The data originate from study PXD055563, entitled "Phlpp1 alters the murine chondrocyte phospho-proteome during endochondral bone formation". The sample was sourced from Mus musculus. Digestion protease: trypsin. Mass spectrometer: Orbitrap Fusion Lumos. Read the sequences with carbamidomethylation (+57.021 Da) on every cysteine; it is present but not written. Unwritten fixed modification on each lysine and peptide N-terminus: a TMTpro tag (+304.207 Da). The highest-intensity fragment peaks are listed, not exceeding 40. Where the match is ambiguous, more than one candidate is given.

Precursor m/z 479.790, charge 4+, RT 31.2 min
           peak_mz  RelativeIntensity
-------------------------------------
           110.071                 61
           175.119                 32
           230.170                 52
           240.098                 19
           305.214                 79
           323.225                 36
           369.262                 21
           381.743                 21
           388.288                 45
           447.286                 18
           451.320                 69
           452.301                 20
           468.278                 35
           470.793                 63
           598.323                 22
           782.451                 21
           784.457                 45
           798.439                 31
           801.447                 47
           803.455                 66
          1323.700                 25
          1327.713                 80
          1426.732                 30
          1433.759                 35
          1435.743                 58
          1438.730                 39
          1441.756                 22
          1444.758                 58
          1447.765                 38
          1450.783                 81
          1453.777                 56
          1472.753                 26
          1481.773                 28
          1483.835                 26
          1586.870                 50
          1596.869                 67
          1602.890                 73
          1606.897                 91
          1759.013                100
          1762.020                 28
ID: KQEEADRK (prob. 90%)
Mods: only the fixed ones | Elemental formula: C64[13C]21H145N17[15N]6O25 | Explained intensity: 9% | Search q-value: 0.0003 | Protein match: Caldesmon 1 (Cald1, E9QA15) | Residues: 563-570 | Order not shown by the fragments: Q2-R7
Labelled peaks: whole tag 305.214 | b1++ 369.262 | y1 451.320